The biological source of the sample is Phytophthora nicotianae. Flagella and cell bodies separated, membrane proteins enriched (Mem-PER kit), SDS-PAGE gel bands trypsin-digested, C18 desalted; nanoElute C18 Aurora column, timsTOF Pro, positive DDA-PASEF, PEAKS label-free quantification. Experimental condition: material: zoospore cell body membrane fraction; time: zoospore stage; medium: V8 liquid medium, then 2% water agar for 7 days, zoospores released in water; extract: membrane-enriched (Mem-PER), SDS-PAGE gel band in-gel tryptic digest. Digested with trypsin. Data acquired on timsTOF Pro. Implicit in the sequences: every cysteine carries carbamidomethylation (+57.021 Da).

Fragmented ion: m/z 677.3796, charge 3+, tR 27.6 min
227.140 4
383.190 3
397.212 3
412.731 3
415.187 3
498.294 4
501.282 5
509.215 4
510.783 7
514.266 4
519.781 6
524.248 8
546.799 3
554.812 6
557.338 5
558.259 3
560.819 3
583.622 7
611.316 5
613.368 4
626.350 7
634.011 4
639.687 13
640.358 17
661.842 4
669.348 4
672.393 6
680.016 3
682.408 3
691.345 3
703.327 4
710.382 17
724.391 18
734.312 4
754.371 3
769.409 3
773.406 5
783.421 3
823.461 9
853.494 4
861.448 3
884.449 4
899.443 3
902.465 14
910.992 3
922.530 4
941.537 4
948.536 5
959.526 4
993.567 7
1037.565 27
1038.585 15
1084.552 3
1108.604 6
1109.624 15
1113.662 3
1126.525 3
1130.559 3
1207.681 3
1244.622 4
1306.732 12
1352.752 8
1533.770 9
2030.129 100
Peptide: IPADVEVVVAPSQVHAATVK [0.90]
Explained intensity: 43%
Bonds covered: 7 of 19
Fragment annotation:
397.212,b4
415.187,int. ADVE
510.783,y10-NH3^2+
554.812,y11^2+
639.687,y19^3+
724.391,b7
823.461,b8
853.494,y8
922.530,b9
993.567,b10
1037.565,y10
1108.604,y11
1207.681,y12
2030.129,p